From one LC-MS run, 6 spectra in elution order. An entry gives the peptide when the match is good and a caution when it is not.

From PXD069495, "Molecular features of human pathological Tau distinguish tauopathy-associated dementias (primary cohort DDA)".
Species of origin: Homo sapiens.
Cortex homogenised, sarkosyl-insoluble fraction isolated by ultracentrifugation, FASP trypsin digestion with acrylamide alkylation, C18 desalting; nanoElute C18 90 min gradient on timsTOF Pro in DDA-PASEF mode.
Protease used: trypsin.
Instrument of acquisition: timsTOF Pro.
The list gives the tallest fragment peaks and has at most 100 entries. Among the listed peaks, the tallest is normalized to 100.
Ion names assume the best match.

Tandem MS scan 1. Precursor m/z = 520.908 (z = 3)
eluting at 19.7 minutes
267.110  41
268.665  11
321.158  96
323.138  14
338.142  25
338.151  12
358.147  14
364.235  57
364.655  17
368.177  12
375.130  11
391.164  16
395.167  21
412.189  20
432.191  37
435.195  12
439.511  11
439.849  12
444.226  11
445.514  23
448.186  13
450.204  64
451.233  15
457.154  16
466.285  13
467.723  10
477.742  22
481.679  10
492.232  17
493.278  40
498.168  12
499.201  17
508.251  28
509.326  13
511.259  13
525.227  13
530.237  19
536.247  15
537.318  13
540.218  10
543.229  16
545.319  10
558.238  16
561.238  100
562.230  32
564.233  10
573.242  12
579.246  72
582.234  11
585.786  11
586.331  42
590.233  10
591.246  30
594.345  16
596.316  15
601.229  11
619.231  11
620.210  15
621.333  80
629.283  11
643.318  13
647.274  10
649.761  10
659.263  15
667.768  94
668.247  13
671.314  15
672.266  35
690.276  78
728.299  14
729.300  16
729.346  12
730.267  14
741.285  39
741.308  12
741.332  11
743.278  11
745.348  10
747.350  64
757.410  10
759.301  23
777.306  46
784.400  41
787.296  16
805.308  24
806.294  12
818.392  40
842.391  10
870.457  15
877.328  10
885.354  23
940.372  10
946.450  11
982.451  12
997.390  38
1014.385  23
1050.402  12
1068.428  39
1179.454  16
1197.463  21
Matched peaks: 267.110 [int HE]; 321.158 [y2]; 364.235 [b3]; 395.167 [int HEAG]; 432.191 [y3-H2O]; 445.514 [y11³⁺]; 450.204 [y3]; 451.233 [int IHEA]; 457.154 [int SE(-18.01)EE]; 493.278 [b4]; 499.201 [y8²⁺]; 561.238 [y4-H2O]; 579.246 [y4]; 590.233 [y10-H2O²⁺]; 621.333 [b6]; 659.263 [y11-NH3²⁺]; 667.768 [y11²⁺]; 672.266 [y5-H2O]; 690.276 [y5]; 759.301 [y6-H2O]; 777.306 [y6]; 784.400 [b7]; 940.372 [y7]; 982.451 [b9]; 997.390 [y8]; 1050.402 [y9-H2O]; 1068.428 [y9]; 1179.454 [y10-H2O]; 1197.463 [y10]
Peptide call: IIHEAGYSE(-18.01)EEC(+71.04)K
Assignment confidence: toss-up, 60%
Could also be: IIHEAGYSEE(-18.01)EC(+71.04)K (long shot, 25%)
Protein's organism: Homo sapiens | Observed mass: 1559.702 Da

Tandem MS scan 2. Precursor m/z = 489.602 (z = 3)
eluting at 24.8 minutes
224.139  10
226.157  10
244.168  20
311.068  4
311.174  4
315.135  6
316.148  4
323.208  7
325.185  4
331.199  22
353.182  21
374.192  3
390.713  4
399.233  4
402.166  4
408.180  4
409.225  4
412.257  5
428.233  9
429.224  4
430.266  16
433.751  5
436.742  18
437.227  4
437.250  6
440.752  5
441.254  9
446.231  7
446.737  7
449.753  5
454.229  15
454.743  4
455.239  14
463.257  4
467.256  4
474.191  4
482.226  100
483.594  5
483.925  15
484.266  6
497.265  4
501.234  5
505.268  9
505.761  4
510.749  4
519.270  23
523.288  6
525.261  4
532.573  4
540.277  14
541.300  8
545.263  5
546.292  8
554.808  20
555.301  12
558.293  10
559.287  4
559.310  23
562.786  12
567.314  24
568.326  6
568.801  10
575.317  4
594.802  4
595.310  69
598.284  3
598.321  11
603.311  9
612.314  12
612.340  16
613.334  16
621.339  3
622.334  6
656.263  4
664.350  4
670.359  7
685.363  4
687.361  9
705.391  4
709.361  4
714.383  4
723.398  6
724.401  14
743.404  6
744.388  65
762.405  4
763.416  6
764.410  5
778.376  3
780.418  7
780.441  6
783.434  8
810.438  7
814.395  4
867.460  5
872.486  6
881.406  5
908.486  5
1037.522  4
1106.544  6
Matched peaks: 224.139 [b2-H2O]; 226.157 [y2-H2O]; 244.168 [y2]; 316.148 [int EVS]; 325.185 [a3]; 331.199 [y3]; 353.182 [b3]; 390.713 [b7²⁺]; 412.257 [y4-H2O]; 428.233 [y8-NH3²⁺]; 430.266 [y4]; 436.742 [y8²⁺]; 446.231 [b8-NH3²⁺]; 446.737 [b8-NH3²⁺ M+1]; 454.229 [a4]; 454.743 [b8²⁺]; 482.226 [b4]; 483.594 [p-H2O³⁺]; 483.925 [p-NH3³⁺]; 510.749 [b9-NH3²⁺]; 519.270 [b9²⁺]; 541.300 [y5-H2O]; 559.310 [y5]; 567.314 [a5]; 568.801 [b10²⁺]; 595.310 [b5]; 603.311 [b11-H2O²⁺]; 612.314 [b11²⁺]; 613.334 [y11²⁺]; 687.361 [y6]; 705.391 [b6-H2O]; 723.398 [b6]; 744.388 [y7]; 762.405 [b7-H2O]; 780.418 [b7]; 872.486 [y8]; 908.486 [b8]; 1037.522 [b9]
Peptide call: QIE(-18.01)ELKGQEVSPK
Assignment confidence: toss-up, 50%
Could also be: QIEE(-18.01)LKGQEVSPK (long shot, 35%)
Protein's organism: Homo sapiens | Observed mass: 1465.784 Da

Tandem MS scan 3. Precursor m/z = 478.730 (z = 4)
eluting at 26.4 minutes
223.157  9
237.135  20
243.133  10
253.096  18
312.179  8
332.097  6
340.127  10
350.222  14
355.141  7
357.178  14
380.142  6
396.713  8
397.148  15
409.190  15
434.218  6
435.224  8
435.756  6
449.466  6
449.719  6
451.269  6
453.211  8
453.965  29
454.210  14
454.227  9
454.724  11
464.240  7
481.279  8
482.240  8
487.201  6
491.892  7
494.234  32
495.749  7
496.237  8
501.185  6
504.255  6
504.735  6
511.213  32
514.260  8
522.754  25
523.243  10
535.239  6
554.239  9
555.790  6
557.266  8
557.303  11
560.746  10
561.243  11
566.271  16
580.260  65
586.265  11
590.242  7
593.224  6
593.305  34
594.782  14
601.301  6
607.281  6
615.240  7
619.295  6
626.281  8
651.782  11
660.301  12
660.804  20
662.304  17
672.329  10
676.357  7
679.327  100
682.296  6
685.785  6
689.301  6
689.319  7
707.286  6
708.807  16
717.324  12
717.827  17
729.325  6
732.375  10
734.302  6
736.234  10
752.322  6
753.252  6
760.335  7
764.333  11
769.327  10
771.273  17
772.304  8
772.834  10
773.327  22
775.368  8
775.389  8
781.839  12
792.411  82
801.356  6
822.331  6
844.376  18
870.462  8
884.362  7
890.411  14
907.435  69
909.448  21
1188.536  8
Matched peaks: 237.135 [b2]; 243.133 [int LE]; 253.096 [int HD]; 312.179 [y2]; 340.127 [int SHD]; 350.222 [b3]; 357.178 [int LEN]; 396.713 [y7²⁺]; 397.148 [int GSHD]; 409.190 [y3-NH3]; 453.211 [int SHDI]; 453.965 [y16⁴⁺]; 454.227 [y8²⁺]; 494.234 [b9-H2O²⁺]; 496.237 [b14³⁺]; 522.754 [y9²⁺]; 557.266 [y10-H2O²⁺]; 560.746 [b10²⁺]; 561.243 [b10²⁺ M+1]; 566.271 [y10²⁺]; 580.260 [y5]; 586.265 [y11-NH3²⁺]; 593.305 [b5]; 594.782 [y11²⁺]; 651.782 [y12-NH3²⁺]; 660.301 [y12²⁺]; 662.304 [y6-NH3]; 679.327 [y6]; 708.807 [y13-NH3²⁺]; 717.324 [y13²⁺]; 717.827 [y13²⁺ M+1]; 764.333 [b7-NH3]; 772.834 [y14-H2O²⁺]; 773.327 [y14-NH3²⁺]; 775.389 [y7-NH3]; 781.839 [y14²⁺]; 792.411 [y7]; 890.411 [y8-NH3]; 907.435 [y8]; 1188.536 [y11]
Peptide call: VHLENMGSHDIVD(-18.01)GNHR
Assignment confidence: very likely, 85%
Observed mass: 1910.891 Da

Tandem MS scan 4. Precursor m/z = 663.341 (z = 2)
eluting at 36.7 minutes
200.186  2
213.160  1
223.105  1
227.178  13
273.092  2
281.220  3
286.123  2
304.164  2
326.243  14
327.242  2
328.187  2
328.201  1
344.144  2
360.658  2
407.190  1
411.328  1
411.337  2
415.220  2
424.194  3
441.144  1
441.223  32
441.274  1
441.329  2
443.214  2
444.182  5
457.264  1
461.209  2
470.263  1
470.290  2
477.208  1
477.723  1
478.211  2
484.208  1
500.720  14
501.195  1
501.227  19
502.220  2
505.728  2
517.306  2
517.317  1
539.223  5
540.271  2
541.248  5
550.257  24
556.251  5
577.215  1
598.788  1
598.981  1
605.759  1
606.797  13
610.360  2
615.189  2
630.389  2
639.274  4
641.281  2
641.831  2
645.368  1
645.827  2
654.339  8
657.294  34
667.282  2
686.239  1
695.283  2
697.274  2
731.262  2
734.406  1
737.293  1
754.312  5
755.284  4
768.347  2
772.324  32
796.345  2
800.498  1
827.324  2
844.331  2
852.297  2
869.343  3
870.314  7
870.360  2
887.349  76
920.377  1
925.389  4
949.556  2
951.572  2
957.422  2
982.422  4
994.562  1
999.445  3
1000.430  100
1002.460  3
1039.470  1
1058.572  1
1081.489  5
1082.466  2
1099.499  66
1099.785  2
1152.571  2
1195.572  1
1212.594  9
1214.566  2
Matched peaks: 213.160 [int LV]; 227.178 [b2]; 304.164 [y2]; 326.243 [b3]; 328.187 [int VLD]; 344.144 [int LDD]; 424.194 [y3-NH3]; 441.223 [y3]; 441.274 [int LVLD]; 443.214 [int VLDD]; 444.182 [y7²⁺]; 500.720 [y8²⁺]; 539.223 [y4-NH3]; 541.248 [y9-H2O²⁺]; 550.257 [y9²⁺]; 556.251 [y4]; 606.797 [y10²⁺]; 639.274 [y5-H2O]; 654.339 [p-H2O²⁺]; 657.294 [y5]; 754.312 [y6-H2O]; 755.284 [y6-NH3]; 772.324 [y6]; 869.343 [y7-H2O]; 870.314 [y7-NH3]; 887.349 [y7]; 982.422 [y8-H2O]; 1000.430 [y8]; 1081.489 [y9-H2O]; 1082.466 [y9-NH3]; 1099.499 [y9]; 1195.572 [y10-NH3]; 1212.594 [y10]
Peptide call: ILVLDDTN(+0.98)HER
Assignment confidence: near certain, 99%
Protein's organism: Homo sapiens | Observed mass: 1324.667 Da

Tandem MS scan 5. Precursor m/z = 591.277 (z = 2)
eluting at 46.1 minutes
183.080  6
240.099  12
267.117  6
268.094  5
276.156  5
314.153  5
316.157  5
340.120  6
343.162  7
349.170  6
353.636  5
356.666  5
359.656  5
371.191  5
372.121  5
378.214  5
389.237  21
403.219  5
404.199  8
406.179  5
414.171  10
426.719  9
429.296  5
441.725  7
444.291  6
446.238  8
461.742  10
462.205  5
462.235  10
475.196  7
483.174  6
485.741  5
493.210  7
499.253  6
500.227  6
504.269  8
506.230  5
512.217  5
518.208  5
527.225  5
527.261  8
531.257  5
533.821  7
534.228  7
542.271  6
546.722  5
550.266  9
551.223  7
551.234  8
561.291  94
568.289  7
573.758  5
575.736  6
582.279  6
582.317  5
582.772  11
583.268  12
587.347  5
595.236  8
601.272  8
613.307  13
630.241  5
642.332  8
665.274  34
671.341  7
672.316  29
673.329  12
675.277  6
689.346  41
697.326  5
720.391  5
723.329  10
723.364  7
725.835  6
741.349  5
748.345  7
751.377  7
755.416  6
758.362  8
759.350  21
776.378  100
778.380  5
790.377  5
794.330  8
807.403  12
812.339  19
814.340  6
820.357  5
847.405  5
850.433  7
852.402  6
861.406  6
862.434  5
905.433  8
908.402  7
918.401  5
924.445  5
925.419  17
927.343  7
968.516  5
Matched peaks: nothing assigned
Peptide call: none found
Observed mass: 1180.539 Da

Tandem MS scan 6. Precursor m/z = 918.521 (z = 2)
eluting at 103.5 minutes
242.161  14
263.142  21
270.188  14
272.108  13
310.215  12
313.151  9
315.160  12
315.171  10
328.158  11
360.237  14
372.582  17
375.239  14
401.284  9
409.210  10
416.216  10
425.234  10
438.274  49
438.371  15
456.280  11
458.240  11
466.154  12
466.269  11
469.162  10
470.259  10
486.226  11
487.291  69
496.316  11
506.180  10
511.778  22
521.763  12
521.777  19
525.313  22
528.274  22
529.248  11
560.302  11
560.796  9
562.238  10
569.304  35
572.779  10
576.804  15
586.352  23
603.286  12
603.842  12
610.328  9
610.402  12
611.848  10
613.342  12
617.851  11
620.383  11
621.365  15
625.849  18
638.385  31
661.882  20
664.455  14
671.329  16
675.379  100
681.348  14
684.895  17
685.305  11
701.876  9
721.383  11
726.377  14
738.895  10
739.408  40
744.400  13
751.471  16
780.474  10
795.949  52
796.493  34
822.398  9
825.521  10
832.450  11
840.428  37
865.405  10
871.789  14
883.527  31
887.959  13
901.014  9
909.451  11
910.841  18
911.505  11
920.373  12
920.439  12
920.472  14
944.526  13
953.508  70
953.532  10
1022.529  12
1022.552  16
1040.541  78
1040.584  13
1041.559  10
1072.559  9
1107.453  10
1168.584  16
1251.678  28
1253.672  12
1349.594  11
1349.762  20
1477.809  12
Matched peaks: 310.215 [int PLV]; 438.274 [int PLVQ]; 470.259 [y4-NH3]; 487.291 [y4]; 586.352 [y5]; 796.493 [y7]; 840.428 [b8]; 883.527 [y8]; 953.508 [b9]; 1022.529 [b10-H2O]; 1040.541 [b10]; 1349.762 [b13]; 1477.809 [b14]
Peptide call: IPC(+71.04)VDAGLISPLVQLLN
Assignment confidence: very likely, 90%
Protein's organism: Homo sapiens | Observed mass: 1835.027 Da | Termini: one end was not made by the enzyme